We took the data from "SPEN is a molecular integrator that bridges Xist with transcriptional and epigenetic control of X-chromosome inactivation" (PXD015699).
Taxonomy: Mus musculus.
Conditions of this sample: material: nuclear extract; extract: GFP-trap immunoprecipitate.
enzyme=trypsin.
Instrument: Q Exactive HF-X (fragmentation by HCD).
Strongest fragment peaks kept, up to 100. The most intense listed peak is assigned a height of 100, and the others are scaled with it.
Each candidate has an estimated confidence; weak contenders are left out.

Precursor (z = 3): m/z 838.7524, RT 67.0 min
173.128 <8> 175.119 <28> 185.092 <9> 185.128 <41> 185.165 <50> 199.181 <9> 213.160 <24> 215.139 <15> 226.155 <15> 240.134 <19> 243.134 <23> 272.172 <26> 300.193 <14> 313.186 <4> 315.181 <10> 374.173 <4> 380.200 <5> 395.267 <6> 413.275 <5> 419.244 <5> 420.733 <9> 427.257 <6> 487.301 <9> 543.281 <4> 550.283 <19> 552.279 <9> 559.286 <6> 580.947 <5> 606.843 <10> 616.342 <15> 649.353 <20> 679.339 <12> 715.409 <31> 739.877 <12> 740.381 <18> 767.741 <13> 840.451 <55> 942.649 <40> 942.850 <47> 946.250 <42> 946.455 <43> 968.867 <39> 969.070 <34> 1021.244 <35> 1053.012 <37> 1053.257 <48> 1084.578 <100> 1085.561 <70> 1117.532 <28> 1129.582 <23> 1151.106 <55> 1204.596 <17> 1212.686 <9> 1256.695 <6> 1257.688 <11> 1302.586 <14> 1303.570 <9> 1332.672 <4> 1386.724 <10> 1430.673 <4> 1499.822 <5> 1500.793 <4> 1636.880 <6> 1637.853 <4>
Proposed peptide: KPSPAES(ph)PELWKPFPAIASEPR (prob. 55%); alternatively KPS(ph)PAESPELWKPFPAIASEPR (prob. 20%)
These differ only in where the modification sits.
Neutral mass: 2513.235 Da
Matched peaks (best match):
175.119	y1
226.155	b2
272.172	y2
313.186	b3
420.733	y8^2
559.286	y5
606.843	y11^2
679.339	b7-H3PO4
840.451	y8
1053.012	y18^2
1084.578	y10
1204.596	b11-H3PO4
1212.686	y11
1302.586	b11
1430.673	b12